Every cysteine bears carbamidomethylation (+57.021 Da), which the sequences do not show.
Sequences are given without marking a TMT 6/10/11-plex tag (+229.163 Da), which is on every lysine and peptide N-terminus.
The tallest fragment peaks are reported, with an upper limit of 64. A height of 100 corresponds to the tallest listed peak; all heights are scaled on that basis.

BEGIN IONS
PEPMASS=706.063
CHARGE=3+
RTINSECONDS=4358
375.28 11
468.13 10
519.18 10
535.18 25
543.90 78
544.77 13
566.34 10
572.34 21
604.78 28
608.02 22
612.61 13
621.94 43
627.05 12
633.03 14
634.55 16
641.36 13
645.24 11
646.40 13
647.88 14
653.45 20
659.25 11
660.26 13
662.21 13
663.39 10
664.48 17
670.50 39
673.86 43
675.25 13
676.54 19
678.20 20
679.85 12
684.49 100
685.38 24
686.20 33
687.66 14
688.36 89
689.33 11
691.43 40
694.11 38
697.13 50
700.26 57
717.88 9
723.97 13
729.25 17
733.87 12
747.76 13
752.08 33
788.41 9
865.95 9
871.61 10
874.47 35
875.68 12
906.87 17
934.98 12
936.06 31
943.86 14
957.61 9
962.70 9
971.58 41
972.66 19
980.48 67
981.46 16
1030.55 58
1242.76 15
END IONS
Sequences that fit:
  RLDKDGVPVSSEAER - 0.99
Mods: only the fixed ones
Elemental formula: C84[13C]8H156N24[15N]2O30
Calculated monoisotopic mass: 2115.1690 Da
Share of listed intensity explained: 33%
Bonds covered: 9 of 14
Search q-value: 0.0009
From protein: Endoplasmic reticulum-Golgi intermediate compartment protein 3 (Ergic3, Q9CQE7)
Position in protein: 107-121
Taxon: Mus musculus
Precursor neutral mass: 2115.167 Da
Ions assigned: 375.28 y3 | 543.90 b5++ | 572.34 b6++ | 621.94 b7++ | 660.26 y6-H2O | 670.50 b8++ | 678.20 y6 | 700.26 p-H2O+++ | 752.08 y12++ | 865.95 y14++ | 871.61 b12++ | 874.47 y8 | 906.87 b13++ | 962.70 b14-H2O++ | 971.58 b4 or b14++ | 1030.55 y10 | 1242.76 b7

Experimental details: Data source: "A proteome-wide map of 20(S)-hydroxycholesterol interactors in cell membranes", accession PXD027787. Sample origin: Mus musculus. Proteins were cut into peptides with trypsin. The fragments were produced by CID. Fragments were measured at unit resolution, so match them within 0.5 m/z.